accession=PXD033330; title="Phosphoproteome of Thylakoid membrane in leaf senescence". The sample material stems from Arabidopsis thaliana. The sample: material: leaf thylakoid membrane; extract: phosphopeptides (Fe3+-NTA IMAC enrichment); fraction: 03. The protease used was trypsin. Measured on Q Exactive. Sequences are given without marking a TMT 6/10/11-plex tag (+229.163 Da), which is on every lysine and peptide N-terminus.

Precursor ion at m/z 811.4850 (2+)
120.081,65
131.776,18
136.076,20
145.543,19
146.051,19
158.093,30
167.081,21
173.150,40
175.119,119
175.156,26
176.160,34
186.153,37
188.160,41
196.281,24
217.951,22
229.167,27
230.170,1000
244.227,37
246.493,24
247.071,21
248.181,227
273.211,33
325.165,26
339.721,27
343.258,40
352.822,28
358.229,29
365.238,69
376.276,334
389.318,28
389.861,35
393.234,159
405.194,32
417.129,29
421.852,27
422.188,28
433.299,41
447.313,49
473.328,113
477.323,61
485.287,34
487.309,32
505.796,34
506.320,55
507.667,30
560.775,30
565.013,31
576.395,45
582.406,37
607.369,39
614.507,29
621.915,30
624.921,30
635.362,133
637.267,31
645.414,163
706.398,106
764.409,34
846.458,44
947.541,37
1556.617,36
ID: YLEAGTLPTAK, confident
Theoretical neutral mass: 1620.9493 Da
Explained intensity: 53%
Cleavages seen: 7 of 10
Marked peaks: 230.170: intact tag, 376.276: y_1+, 645.414: y_4+, 393.234: b_1+, 635.362: b_3+, 706.398: b_4+, 365.238: a_1+, 506.320: b_2+, 447.313: y_2+, 846.458: b_6-H2O+, 607.369: a_3+, 136.076: Y immonium